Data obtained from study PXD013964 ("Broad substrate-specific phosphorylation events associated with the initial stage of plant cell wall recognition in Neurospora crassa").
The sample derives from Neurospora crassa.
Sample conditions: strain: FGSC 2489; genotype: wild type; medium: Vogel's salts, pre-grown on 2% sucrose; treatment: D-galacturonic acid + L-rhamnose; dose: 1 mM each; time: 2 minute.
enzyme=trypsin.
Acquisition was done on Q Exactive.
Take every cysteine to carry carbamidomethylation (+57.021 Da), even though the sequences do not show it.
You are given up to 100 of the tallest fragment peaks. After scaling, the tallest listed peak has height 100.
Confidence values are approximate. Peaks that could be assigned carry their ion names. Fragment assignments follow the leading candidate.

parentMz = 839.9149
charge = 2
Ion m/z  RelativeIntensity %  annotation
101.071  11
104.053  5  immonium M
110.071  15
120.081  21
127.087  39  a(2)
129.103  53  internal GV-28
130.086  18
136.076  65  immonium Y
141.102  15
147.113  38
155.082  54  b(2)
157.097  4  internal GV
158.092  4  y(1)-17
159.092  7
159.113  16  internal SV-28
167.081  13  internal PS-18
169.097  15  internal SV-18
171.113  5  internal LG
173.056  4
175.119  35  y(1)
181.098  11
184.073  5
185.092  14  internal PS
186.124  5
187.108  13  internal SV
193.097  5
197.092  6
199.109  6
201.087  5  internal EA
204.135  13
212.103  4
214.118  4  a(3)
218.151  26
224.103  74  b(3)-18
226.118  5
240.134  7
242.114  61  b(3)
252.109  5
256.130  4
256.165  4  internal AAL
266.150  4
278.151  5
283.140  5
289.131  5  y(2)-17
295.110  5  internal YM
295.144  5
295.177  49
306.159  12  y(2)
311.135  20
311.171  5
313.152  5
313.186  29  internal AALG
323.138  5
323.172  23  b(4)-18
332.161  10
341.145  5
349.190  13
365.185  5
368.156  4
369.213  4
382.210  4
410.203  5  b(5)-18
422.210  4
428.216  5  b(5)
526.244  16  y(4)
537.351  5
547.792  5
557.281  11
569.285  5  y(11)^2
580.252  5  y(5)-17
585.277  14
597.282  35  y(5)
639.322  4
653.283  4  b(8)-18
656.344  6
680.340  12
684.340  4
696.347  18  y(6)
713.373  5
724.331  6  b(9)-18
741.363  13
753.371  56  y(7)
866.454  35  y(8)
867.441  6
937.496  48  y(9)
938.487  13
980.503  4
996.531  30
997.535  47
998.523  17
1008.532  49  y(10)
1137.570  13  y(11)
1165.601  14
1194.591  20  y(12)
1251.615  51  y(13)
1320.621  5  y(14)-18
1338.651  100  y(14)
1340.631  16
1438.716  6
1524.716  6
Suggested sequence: GPSVSGGEAALGVAGYMR
Estimated confidence: 99%
Other possibilities: nothing close
Mods: none | Elemental formula: C71H115N21O24S | Calculated mass: 1677.8145 Da | Mass error: +0.5 ppm | Intensity explained: 62% | Organism: Neurospora crassa | Precursor neutral mass: 1677.815 Da